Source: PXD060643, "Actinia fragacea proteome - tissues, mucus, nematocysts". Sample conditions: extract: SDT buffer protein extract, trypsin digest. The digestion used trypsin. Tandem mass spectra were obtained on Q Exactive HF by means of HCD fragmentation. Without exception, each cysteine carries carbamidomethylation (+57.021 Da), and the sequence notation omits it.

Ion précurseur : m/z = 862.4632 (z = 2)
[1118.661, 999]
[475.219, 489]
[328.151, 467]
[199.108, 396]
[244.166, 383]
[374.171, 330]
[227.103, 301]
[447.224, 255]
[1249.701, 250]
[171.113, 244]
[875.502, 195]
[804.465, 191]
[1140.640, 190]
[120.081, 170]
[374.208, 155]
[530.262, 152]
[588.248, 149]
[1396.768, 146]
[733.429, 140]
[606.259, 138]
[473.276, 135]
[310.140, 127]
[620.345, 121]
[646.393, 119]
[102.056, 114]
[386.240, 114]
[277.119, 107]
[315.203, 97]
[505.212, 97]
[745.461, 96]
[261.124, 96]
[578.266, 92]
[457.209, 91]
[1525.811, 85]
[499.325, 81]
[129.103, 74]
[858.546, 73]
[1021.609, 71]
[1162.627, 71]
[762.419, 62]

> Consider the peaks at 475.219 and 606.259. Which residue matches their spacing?
The interval measures 131.040 and matches methionine (M), residue mass 131.040.

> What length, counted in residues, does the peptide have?
15 residues in total.

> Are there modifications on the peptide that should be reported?
Negative.

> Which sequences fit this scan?
TPEFMPYIVFLAAPK
P(correct): 99%

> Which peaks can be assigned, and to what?
imm. E	102.056
imm. F	120.081
y1-H2O	129.103
a2	171.113
b2	199.108
internal PE	227.103
y2	244.166
internal PY	261.124
internal EF	277.119
b3-H2O	310.140
y3	315.203
b3	328.151
internal PEF	374.171
internal PYI	374.208
y4	386.240
a4	447.224
b4-H2O	457.209
internal PYIV	473.276
b4	475.219
y5	499.325
internal PEFM	505.212
a5	578.266
b5-H2O	588.248
b5	606.259
internal PYIVF	620.345
y6	646.393
internal PYIVFL	733.429
y7	745.461
y8	858.546
y9	1021.609
y10	1118.661
y11	1249.701
y12	1396.768
y13	1525.811

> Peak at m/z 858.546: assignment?
m/z 858.546 corresponds to y8, i.e. the last 8 residues (IVFLAAPK), charge 1+.